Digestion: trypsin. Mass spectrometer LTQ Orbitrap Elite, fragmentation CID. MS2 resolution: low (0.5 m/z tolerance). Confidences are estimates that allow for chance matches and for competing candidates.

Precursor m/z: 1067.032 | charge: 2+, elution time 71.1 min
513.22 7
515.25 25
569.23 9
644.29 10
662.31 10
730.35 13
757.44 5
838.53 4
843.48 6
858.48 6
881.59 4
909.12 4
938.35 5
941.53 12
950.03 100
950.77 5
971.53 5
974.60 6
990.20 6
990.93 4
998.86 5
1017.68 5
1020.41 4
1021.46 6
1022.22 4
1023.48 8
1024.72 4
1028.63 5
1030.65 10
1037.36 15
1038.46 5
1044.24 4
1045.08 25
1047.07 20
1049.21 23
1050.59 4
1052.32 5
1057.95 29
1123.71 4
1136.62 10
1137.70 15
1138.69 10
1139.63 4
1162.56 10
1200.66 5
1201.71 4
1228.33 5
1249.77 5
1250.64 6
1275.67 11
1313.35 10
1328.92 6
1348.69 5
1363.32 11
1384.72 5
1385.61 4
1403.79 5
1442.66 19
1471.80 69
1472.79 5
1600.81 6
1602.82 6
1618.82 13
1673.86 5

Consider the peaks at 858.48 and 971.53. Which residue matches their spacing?
A residue mass of 113.08, that of leucine or isoleucine (L/I), matches the observed gap of 113.05.

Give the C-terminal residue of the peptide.
That is arginine (R).

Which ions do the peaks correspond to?
950.03 y17++, 1471.80 y13+, 1057.95 precursor-H2O++, 515.25 y4+, 1618.82 b15+, 730.35 y6+, 1275.67 y11+, 1162.56 y10+, 662.31 b6+, 644.29 b6-H2O+, 1023.48 y18++, 513.22 b5-H2O+, 1602.82 y14+, 1600.81 b15-H2O+, 858.48 b8+, 843.48 y7+, 974.60 y8+, 1403.79 b13+, 1673.86 y15+, 971.53 b9+

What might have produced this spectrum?
SFPQAMPVLTSMLSQPENR
P(correct): 0.99
Not ruled out: -

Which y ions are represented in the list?
y4, y6, y7, y8, y10, y11, y13, y14, y15, y17 and y18.

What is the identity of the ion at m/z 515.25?
The peak at m/z 515.25 belongs to y4+, i.e. the last 4 residues (PENR), charge 1+.

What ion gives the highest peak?
The peak at m/z 950.03 comes from y17++, that is, the last 17 residues (PQAMPVLTSMLSQPENR), charge 2+.

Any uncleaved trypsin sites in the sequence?
Zero.